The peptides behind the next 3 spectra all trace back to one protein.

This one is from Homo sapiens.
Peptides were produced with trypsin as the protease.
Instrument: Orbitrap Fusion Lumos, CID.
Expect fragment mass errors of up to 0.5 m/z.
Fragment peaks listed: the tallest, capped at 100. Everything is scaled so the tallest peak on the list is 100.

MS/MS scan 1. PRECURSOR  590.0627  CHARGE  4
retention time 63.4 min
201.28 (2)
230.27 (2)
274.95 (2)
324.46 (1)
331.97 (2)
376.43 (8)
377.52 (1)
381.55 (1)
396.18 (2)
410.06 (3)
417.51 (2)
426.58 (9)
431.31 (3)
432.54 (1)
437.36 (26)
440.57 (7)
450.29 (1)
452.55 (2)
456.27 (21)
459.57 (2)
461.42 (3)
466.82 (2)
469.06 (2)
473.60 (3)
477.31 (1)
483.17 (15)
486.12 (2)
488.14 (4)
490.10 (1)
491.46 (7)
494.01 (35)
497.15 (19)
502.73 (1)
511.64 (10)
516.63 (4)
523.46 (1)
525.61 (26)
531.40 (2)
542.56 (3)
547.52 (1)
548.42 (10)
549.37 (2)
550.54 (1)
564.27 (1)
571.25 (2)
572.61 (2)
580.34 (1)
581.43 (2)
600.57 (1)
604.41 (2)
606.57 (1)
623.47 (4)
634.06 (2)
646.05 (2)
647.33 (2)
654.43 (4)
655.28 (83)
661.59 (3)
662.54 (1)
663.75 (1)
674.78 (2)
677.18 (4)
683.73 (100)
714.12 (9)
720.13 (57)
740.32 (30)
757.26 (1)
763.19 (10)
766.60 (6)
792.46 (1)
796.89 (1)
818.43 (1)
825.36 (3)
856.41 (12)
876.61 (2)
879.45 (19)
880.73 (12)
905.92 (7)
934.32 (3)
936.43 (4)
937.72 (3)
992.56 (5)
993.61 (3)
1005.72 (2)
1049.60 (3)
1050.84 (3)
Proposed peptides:
1) AEEEHLGILGPQLHADVGDK[TMT6plex] (confidence 99%)
Ions assigned:
ion	m/z
b2	201.28
y1	376.43
y1 isotope	377.52
y6++	417.51
y10+++	437.36
y11+++	456.27
y2	491.46
y12+++	494.01
b9++	497.15
b10++	525.61
y8++	542.56
y3	548.42
y3 isotope	549.37
y10++	655.28
y11++	683.73
y18+++	720.13
y12++	740.32
b14++	763.19
b7	766.60
y14++	825.36
b16++	856.41
b8	879.45
b18++	934.32
b9	992.56
b9 isotope	993.61
b10	1049.60

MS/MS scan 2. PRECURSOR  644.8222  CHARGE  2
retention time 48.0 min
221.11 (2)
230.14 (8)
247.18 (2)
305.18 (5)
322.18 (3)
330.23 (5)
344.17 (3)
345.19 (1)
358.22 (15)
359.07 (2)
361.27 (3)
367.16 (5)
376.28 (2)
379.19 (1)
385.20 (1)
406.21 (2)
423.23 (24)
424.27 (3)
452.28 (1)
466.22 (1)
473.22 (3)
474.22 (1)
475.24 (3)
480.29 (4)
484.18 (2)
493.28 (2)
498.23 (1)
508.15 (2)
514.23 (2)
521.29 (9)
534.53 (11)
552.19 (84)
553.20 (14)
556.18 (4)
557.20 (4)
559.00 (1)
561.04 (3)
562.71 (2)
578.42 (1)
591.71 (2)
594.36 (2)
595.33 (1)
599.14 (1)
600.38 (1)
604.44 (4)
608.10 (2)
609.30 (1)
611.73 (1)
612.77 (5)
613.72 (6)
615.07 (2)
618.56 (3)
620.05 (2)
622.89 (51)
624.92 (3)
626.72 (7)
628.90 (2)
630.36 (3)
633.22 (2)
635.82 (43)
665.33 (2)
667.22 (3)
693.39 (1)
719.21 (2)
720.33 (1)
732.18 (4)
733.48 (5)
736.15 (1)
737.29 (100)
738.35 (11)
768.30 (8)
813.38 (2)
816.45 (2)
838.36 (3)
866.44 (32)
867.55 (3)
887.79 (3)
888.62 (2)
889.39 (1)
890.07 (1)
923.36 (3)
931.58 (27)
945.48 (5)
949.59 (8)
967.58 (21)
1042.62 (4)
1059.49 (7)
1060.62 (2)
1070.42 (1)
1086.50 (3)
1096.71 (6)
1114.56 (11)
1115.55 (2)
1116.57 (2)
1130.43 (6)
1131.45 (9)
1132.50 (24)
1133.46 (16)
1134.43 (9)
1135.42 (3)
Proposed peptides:
1) [TMT6plex]-QYTDETFR (confidence 99%)
Ions assigned:
ion	m/z
y2-NH3	305.18
y2	322.18
a1	330.23
b1	358.22
b1 isotope	359.07
y3	423.23
y3 isotope	424.27
a2	493.28
b2	521.29
y4	552.19
y4 isotope	553.20
a3	594.36
b3-H2O	604.44
precursor-H2O++	635.82
y5	667.22
b4	737.29
b4 isotope	738.35
y6	768.30
a5	838.36
b5	866.44
b5 isotope	867.55
y7	931.58
b6-H2O	949.59
b6	967.58
a7	1086.50
b7	1114.56
b7 isotope	1115.55

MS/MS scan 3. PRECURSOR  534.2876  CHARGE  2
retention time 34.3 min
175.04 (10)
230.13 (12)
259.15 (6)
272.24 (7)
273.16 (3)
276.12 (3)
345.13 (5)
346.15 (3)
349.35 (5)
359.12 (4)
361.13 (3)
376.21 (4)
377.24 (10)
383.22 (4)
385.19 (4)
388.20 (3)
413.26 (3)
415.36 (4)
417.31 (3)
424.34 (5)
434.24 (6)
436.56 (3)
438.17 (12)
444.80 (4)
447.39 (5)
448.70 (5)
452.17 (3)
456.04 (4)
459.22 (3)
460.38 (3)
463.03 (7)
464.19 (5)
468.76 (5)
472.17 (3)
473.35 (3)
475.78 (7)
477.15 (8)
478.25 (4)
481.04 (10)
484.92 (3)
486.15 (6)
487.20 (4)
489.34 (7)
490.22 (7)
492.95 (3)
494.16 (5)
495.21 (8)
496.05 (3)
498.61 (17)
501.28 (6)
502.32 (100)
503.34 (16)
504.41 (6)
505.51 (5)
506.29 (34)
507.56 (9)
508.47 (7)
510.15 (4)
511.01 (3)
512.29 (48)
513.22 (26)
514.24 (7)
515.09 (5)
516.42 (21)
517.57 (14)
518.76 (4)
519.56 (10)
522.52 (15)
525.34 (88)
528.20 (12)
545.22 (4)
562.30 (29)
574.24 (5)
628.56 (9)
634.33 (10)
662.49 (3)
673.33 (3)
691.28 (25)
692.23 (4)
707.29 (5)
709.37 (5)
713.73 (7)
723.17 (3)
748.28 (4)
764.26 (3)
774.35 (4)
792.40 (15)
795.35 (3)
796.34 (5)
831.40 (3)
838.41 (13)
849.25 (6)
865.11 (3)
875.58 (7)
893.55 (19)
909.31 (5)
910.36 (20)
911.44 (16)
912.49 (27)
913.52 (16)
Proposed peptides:
1) [TMT6plex]-FEQGTTR (confidence 95%)
Ions assigned:
ion	m/z
y1	175.04
y2-NH3	259.15
y2	276.12
y3 or b1	377.24
y4	434.24
b2	506.29
precursor-H2O++	525.34
y5	562.30
b3	634.33
y6 or b4	691.28
b5	792.40
b6	893.55

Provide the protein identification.
Ceruloplasmin (CP, P00450).

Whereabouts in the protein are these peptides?
QYTDETFR (74-81), FEQGTTR (409-415), AEEEHLGILGPQLHADVGDK (800-819).

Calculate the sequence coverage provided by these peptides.
35 of 1065 residues covered (3%).